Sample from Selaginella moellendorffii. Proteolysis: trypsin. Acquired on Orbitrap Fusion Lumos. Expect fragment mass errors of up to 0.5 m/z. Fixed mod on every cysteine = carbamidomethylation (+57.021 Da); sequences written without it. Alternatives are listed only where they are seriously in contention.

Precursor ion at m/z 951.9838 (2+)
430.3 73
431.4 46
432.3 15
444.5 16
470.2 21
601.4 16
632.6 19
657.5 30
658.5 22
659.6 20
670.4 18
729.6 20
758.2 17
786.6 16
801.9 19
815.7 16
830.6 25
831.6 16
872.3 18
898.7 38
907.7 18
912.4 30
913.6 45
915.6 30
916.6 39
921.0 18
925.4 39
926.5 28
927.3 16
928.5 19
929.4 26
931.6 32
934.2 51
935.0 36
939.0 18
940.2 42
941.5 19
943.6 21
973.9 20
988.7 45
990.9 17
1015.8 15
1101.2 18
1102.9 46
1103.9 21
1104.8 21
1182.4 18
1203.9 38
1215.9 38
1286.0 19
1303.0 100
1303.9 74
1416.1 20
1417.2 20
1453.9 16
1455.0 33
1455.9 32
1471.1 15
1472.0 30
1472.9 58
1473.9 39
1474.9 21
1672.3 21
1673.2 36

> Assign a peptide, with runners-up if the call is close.
- EGDWISLNGTTGEVIVGR | 99%

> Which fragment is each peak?
- y4, 444.5
- b4-H2O, 470.2
- b5, 601.4
- b6-H2O, 670.4
- y7, 729.6
- y8, 830.6
- y8 iso1, 831.6
- b8-NH3, 898.7
- b8, 915.6
- y9, 931.6
- y10, 988.7
- y11, 1102.9
- y11 iso1, 1103.9
- y12, 1215.9
- y13, 1303.0
- y13 iso1, 1303.9
- y14, 1416.1
- y14 iso1, 1417.2

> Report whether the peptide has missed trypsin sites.
No missed sites.

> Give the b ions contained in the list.
b5 and b8.

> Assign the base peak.
The m/z 1303.0 peak is y13, meaning the last 13 residues (SLNGTTGEVIVGR), charge 1+.

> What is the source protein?
Pyruvate, phosphate dikinase (SELMODRAFT_230748, D8R4T7), residues 514 to 531 (not unique: other genes encoding it, 1).